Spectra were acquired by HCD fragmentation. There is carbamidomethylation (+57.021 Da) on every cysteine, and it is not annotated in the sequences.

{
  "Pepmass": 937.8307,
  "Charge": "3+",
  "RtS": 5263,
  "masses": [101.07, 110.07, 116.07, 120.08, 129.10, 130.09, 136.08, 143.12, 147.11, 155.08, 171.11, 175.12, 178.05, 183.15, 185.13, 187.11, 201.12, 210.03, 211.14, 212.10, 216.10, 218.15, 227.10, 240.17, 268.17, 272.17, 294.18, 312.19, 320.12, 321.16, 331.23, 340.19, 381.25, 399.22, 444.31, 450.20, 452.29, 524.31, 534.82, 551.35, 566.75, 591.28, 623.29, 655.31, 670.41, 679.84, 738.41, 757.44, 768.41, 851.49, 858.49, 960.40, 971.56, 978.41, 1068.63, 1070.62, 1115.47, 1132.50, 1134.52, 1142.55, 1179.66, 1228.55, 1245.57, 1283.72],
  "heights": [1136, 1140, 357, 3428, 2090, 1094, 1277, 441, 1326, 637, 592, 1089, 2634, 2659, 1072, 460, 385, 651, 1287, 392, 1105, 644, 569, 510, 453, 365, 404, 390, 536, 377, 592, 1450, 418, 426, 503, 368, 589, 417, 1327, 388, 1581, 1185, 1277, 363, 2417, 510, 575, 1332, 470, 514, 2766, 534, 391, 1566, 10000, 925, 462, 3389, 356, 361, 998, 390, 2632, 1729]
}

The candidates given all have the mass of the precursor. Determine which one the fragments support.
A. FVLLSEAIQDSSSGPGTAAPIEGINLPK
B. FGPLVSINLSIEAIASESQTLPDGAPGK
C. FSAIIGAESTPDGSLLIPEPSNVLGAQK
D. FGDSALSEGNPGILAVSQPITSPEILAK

(D)
In terms of matched b and y ions, the counts are 1 for A, 1 for B, 1 for C and 15 for D.

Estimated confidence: 99%
Fragment matches:
| m/z | ion |
|---|---|
| 147.11 | y1 |
| 218.15 | y2 |
| 331.23 | y3 |
| 444.31 | y4 |
| 670.41 | y6 |
| 757.44 | y7 |
| 858.49 | y8 |
| 1068.63 | y10 |
| 534.82 | y10(2+) |
| 1283.72 | y12 |
| 320.12 | b3 |
| 591.28 | b6 |
| 978.41 | b10 |
| 1132.50 | b12 |
| 1245.57 | b13 |
| 129.10 | y1-H2O |
| 130.09 | y1-NH3 |
| 201.12 | y2-NH3 |
| 1179.66 | y11-NH3 |
| 960.40 | b10-H2O |
| 1115.47 | b12-NH3 |
| 1228.55 | b13-NH3 |
| 143.12 | internal GI-CO |
| 155.08 | internal PG |
| 171.11 | internal GI |
| 183.15 | internal PI-CO |
| 185.13 | internal AL |
| 187.11 | internal VS |
| 211.14 | internal PI |
| 212.10 | internal NP |
| 216.10 | internal SQ |
| 227.10 | internal PE |
| 268.17 | internal PGI |
| 294.18 | internal PIT-H2O |
| 312.19 | internal PIT |
| 340.19 | internal PEI |
| 399.22 | internal PITS |
| 452.29 | internal PGILA |
| 524.31 | internal PEILA |
| 551.35 | internal PGILAV |
| 101.07 | immonium Q |
| 120.08 | immonium F |